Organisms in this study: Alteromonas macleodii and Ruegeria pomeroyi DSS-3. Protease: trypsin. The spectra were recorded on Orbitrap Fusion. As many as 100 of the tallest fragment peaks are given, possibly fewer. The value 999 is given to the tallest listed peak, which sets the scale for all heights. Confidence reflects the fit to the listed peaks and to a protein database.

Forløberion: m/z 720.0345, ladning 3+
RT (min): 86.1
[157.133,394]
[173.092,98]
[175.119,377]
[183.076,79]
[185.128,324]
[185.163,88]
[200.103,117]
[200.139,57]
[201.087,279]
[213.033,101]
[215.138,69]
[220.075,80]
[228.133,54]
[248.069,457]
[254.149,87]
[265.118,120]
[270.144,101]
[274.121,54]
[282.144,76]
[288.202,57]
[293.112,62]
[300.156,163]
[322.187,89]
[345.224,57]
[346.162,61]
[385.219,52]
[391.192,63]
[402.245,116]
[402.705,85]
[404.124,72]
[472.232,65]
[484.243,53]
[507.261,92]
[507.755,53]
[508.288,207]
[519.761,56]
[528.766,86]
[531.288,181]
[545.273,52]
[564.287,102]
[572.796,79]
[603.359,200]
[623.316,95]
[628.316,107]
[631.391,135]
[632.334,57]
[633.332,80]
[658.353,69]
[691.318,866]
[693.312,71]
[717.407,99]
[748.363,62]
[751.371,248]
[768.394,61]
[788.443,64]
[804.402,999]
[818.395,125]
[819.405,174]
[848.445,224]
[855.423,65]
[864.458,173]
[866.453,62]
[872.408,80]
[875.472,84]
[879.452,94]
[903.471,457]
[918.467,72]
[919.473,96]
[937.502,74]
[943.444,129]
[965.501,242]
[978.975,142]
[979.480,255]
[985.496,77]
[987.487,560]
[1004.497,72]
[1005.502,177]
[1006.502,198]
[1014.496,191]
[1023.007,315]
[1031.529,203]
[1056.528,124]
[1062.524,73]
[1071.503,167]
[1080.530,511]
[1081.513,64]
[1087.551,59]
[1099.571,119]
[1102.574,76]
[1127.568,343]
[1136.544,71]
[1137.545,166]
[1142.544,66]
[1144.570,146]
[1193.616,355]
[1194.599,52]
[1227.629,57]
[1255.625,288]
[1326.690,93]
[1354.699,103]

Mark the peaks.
[(175.119, "y1"), (288.202, "y2"), (402.245, "y3"), (531.288, "y4"), (691.318, "y5"), (346.162, "y5 2+"), (804.402, "y6"), (402.705, "y6 2+"), (903.471, "y7"), (1031.529, "y8"), (1102.574, "y9"), (879.452, "y15 2+"), (987.487, "y17 2+"), (1023.007, "y18 2+"), (185.128, "b2"), (658.353, "b6"), (985.496, "b9"), (1056.528, "b10"), (528.766, "b10 2+"), (1127.568, "b11"), (564.287, "b11 2+"), (1255.625, "b12"), (628.316, "b12 2+"), (1354.699, "b13"), (385.219, "y3-NH3"), (1014.496, "y8-NH3"), (507.261, "y8-H2O 2+"), (507.755, "y8-NH3 2+"), (978.975, "y17-NH3 2+"), (254.149, "b3-H2O"), (484.243, "b5-H2O"), (519.761, "b10-H2O 2+"), (157.133, "a2"), (1099.571, "a11"), (1227.629, "a12"), (1326.690, "a13"), (173.092, "internal-TA"), (200.103, "internal-AQ"), (200.139, "internal-QV-CO"), (228.133, "internal-QV"), (274.121, "internal-IC(cam)"), (404.124, "internal-C(cam)EN"), (979.480, "y17-NH3 2+ M+1")]

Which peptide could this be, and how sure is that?
IASETRPETAAQVIC(cam)ENIR
Posterior probability: 99%

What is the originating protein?
D-isomer specific 2-hydroxyacid dehydrogenase family protein (SPO0415, Q5LWC7, Ruegeria pomeroyi), residues 274 to 292.